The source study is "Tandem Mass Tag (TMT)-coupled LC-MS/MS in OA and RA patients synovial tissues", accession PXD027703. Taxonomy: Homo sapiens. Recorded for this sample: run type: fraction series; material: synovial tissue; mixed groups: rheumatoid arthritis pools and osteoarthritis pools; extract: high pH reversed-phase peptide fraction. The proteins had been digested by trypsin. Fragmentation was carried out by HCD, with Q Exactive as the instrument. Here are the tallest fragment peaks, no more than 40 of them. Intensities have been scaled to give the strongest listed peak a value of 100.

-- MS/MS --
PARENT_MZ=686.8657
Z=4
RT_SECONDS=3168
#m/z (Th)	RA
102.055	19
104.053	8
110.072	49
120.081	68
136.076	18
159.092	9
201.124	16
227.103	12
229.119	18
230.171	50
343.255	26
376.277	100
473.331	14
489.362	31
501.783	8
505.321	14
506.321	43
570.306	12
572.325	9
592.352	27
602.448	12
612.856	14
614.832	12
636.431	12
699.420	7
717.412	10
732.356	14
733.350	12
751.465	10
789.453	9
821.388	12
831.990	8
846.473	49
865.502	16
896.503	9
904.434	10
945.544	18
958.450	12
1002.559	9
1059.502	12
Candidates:
1. (+229.16)-LYPWGVVEVEN(+0.98)PEHNDFLK(+229.16) [likely]
2. (+229.16)-LYPWGVVEVENPEHNDFLK(+229.16) via the M+1 peak [unlikely]
The extra dalton could be deamidation or an isotope peak.
Protein: Septin-2 (SEPTIN2, Q15019); Residues: 257-275; Species: Homo sapiens; Precursor neutral mass: 2743.434 Da
Peak labels, assuming the first: {"y_1": 376.277, "y_2": 489.362, "y_3": 636.431, "y_4": 751.465, "y_5": 865.502, "y_6": 1002.559, "y_6++": 501.783, "y_8++": 614.832, "b_1": 343.255, "b_2": 506.321, "b_4": 789.453, "b_5": 846.473, "b_6": 945.544, "VE-CO internal": 201.124, "PE internal": 227.103, "VE internal": 229.119, "imm. E": 102.055, "imm. H": 110.072, "imm. F": 120.081, "imm. Y": 136.076, "imm. W": 159.092, "intact tag": 230.171}